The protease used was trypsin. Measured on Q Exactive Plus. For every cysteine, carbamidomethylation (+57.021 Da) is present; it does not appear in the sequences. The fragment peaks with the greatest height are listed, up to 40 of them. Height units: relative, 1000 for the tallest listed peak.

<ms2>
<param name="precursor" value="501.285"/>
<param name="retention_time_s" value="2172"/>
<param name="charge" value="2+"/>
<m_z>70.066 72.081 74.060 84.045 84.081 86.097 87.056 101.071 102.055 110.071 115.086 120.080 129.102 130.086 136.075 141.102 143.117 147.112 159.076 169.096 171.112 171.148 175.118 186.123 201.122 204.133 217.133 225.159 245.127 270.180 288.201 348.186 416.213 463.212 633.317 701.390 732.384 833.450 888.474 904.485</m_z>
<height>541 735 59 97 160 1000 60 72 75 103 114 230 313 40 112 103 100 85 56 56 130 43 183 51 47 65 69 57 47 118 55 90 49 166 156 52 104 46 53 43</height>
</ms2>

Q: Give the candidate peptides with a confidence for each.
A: IGVVGLN(deam)GSGK
How sure: 0.99

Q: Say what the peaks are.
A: imm L/I at 86.097, imm V at 72.081, y1-H2O at 129.102, y5 at 463.212, imm K-NH3 at 84.081, y7 at 633.317, b2 at 171.112, b3 at 270.180, y8 at 732.384, a2 at 143.117, y4 at 348.186, y1 at 147.112, y2 at 204.133, y10 at 888.474, y2-H2O at 186.123, y1-NH3 at 130.086

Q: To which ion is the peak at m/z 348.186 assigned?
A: For m/z 348.186, the assignment is y4: the last 4 residues (GSGK), charge 1+.

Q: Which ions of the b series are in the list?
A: b2 and b3.

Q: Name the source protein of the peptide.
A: ABC transporter domain-containing protein (PHATRDRAFT_41857, B7FUW2), residues 23 to 33.